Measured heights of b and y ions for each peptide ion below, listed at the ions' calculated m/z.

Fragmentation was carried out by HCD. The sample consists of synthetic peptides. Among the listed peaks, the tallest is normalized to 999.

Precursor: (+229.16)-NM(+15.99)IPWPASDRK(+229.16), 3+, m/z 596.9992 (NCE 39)
266.692	815	y2^2
324.206	92	y3^2
344.213	415	b1
367.722	61	y4^2
376.276	415	y1
403.240	31	y5^2
451.766	415	y6^2
491.249	338	b2
532.377	154	y2
544.806	92	y7^2
593.333	999	y8^2
604.333	338	b3
647.404	15	y3
649.875	169	y9^2
723.392	31	y10^2
734.436	31	y4
805.473	61	y5
887.465	77	b5
902.526	353	y6
1088.605	46	y7
1185.658	277	y8

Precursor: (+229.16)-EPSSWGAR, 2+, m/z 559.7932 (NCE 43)
175.119	799	y1
246.156	60	y2
303.178	100	y3
359.213	999	b1
380.690	20	y7^2
456.266	50	b2
489.257	80	y4
543.298	150	b3
576.289	70	y5
630.330	360	b4
663.321	80	y6
760.374	999	y7
816.409	70	b5
873.430	150	b6
944.468	90	b7

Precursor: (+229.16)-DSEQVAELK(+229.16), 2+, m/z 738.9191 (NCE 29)
345.197	689	b1
376.276	879	y1
432.229	200	b2
489.360	909	y2
561.272	569	b3
566.824	100	y8^2
618.402	420	y3
689.330	589	b4
689.440	999	y4
788.508	250	y5
859.436	420	b6
916.567	400	y6
988.478	759	b7
1045.609	150	y7
1101.562	490	b8
1132.641	450	y8

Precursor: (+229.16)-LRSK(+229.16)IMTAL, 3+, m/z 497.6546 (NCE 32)
132.102	999	y1
203.139	727	y2
250.181	236	b2^2
293.697	73	b3^2
304.187	127	y3
343.254	127	b1
472.326	127	b4^2
528.868	164	b5^2
574.855	127	y8^2
586.387	582	b3
594.389	327	b6^2
644.912	654	b7^2
680.431	509	b8^2

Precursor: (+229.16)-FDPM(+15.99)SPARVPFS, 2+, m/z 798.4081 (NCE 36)
253.118	20	y2
350.171	100	y3
377.239	120	b1
449.239	20	y4
492.266	999	b2
574.292	60	b8^2
589.318	10	b3
605.341	10	y5
623.826	10	b9^2
672.353	30	b10^2
736.354	10	b4
745.887	10	b11^2
773.430	110	y7
823.386	20	b5
860.462	40	y8
1104.551	110	y10